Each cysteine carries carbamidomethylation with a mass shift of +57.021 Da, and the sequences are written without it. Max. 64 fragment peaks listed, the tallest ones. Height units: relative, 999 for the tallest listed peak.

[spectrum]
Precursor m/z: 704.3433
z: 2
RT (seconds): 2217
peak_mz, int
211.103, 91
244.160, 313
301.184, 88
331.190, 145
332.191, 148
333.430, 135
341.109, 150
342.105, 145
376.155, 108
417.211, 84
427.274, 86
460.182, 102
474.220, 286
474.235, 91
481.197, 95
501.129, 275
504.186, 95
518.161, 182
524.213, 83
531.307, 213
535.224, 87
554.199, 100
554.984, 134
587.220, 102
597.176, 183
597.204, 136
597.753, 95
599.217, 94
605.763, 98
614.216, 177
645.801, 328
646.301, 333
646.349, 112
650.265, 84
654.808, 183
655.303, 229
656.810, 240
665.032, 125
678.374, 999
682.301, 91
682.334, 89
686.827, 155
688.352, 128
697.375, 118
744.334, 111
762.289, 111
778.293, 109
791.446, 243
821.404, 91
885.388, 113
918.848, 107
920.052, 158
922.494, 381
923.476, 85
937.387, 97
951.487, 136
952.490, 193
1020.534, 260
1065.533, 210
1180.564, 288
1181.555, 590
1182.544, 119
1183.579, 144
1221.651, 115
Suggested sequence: VQDNCIFSISPK, probability 65%; else VQDNCLFSISPK, probability 30%
Leucine and isoleucine cannot be told apart here.
Peaks accounted for (best match):
ion	m/z
y2	244.16
y3	331.19
y5	531.31
y6	678.37
y8	951.49
y9	1065.53
y10	1180.56
y11²⁺	654.81
y11-H2O²⁺	645.80
y11-NH3²⁺	646.30
b2-NH3	211.10
b5-H2O	599.22
int QDNC	518.16
int NCIF	535.22

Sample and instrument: Experimental condition: organism: Macaca fascicularis; material: sperm. The protease used was trypsin. Instrument | timsTOF Pro.